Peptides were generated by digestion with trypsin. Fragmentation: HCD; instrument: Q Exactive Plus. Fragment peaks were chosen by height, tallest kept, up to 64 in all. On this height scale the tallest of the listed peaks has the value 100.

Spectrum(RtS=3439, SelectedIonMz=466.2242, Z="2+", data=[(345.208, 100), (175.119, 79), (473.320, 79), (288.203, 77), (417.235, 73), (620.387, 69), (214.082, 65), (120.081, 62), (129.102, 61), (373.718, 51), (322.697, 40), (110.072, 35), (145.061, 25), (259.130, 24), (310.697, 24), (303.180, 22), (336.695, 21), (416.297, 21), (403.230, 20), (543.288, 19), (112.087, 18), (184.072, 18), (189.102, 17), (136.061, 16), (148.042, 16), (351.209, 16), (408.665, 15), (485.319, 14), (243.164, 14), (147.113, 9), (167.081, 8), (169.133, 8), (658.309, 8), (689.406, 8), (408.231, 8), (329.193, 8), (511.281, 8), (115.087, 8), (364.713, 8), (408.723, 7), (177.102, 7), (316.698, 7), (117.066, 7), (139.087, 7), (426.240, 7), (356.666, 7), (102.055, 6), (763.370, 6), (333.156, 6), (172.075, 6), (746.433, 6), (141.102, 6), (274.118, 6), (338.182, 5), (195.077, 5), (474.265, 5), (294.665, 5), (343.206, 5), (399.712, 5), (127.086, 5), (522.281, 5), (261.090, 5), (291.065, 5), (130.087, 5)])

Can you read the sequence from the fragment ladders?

The 2+ precursor at m/z 466.2242 corresponds to a neutral mass of 930.434 Da.

We read the y series from the C-terminus, starting from water plus a proton (19.018):
y1 175.119: +156.101 = R
y2 288.203: +113.084 = L/I
y3 416.297: +128.094 = K
y4 473.320: +57.023 = G
y5 620.387: +147.067 = F
MH+ minus the last y ion: 311.05 = a gap, not read here

These steps get as far as (311.05 Da)FGKLR, leaving the gaps open. L is written for L/I.

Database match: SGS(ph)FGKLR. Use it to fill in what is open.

The gap of 311.05 is SGS(ph), calculated 311.052.
Calculated mass 930.432 Da; observed 930.434 Da.

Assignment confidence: secure
Annotation: 112.087 [imm R-NH3]; 117.066 [a2]; 120.081 [imm F]; 145.061 [b2]; 175.119 [y1]; 214.082 [b3-H3PO4]; 288.203 [y2]; 310.697 [y5 2+]; 345.208 [y6-H3PO4 2+]; 373.718 [y7-H3PO4 2+]; 416.297 [y3]; 417.235 [parent-H3PO4 2+]; 473.320 [y4]; 620.387 [y5]; 689.406 [y6-H3PO4]; 746.433 [y7-H3PO4]